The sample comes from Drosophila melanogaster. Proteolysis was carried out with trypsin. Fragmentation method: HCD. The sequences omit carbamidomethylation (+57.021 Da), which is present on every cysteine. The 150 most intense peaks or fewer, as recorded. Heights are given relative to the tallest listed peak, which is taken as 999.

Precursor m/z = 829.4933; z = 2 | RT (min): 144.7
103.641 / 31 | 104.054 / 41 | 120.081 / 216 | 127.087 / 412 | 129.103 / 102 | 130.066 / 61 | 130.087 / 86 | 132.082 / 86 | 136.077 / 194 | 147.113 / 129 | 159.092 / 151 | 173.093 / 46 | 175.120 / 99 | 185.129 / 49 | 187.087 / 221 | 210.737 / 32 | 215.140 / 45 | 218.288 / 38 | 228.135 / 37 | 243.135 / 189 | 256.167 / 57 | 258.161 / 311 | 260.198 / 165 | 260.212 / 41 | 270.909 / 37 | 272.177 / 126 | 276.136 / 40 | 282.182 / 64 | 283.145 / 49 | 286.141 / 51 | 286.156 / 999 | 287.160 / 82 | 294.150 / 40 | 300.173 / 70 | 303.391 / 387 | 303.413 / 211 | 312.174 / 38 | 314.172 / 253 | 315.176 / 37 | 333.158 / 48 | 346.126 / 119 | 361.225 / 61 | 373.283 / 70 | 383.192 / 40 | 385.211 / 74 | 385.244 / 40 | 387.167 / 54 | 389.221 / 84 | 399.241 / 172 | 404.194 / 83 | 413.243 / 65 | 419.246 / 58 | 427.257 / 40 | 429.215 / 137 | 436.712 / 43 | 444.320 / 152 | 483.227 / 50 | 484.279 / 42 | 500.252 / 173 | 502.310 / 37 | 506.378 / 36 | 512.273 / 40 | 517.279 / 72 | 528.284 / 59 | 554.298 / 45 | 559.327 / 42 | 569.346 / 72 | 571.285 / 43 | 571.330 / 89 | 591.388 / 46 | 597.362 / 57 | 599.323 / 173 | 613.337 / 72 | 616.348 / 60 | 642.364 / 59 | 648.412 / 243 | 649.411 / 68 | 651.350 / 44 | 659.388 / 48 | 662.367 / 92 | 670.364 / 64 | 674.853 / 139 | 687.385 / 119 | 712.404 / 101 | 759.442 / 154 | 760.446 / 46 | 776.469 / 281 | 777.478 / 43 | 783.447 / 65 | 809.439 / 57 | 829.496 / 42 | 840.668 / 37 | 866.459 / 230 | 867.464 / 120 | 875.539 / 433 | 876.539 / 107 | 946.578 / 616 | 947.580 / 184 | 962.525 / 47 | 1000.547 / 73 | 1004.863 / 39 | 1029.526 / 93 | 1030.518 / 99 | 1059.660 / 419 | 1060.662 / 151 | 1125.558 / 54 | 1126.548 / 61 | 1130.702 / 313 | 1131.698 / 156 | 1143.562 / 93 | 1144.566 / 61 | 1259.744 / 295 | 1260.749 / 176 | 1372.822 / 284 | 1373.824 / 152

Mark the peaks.
286.156 → b2
946.578 → y9
875.539 → y8
1059.660 → y10
1130.702 → y11
258.161 → a2
1259.744 → y12
1372.822 → y13
776.469 → y7
314.172 → LEA internal
648.412 → y6
120.081 → imm(F)
243.135 → LE internal
947.580 → y9 isotope
1260.749 → y12 isotope
599.323 → b5
500.252 → WLEA internal
399.241 → b3
260.198 → y2
1131.698 → y11 isotope
759.442 → y7-NH3
444.320 → y4
1373.824 → y13 isotope
159.092 → imm(W)
1060.662 → y10 isotope
429.215 → WLE internal
147.113 → y1
272.177 → WL-CO internal
876.539 → y8 isotope
129.103 → y1-H2O
712.404 → b6
571.330 → a5
130.087 → y1-NH3
389.221 → GFAI internal
404.194 → QGFA internal
287.160 → b2 isotope
385.211 → EALA internal
373.283 → y3
300.173 → WL internal
649.411 → y6 isotope
783.447 → b7
528.284 → b4
256.167 → ALA internal
185.129 → AL internal
333.158 → QGF internal
591.388 → y5
760.446 → y7-NH3 isotope
215.140 → LE-CO internal
777.478 → y7 isotope
829.496 → parent(2+)
276.136 → GFA internal
427.257 → LEAL internal
315.176 → LEA internal isotope
228.135 → VQ internal

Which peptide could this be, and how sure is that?
1) VWLEALAVQGFAILK | 0.99